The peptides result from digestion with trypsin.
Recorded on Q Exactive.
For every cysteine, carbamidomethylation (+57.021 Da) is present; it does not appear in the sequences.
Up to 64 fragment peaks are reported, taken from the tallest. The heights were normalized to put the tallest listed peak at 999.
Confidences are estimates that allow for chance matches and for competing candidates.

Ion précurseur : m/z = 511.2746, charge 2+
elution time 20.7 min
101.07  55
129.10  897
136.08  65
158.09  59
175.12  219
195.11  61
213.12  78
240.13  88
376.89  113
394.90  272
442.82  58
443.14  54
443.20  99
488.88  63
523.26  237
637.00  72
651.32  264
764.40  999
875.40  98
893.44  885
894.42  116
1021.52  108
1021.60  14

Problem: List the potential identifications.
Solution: KELQNAYR, secure, 99%

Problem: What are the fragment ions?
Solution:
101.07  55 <immonium Q>
129.10  897 <unknown>
136.08  65 <immonium Y>
158.09  59 <y1-17>
175.12  219 <y1>
195.11  61 <unknown>
213.12  78 <unknown>
240.13  88 <b2-18>
376.89  113 <unknown>
394.90  272 <unknown>
442.82  58 <unknown>
443.14  54 <unknown>
443.20  99 <unknown>
488.88  63 <unknown>
523.26  237 <y4>
637.00  72 <unknown>
651.32  264 <y5>
764.40  999 <y6>
875.40  98 <unknown>
893.44  885 <y7>
894.42  116 <unknown>
1021.52  108 <unknown>
1021.60  14 <unknown>

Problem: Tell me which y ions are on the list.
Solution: y1, y4, y5, y6 and y7.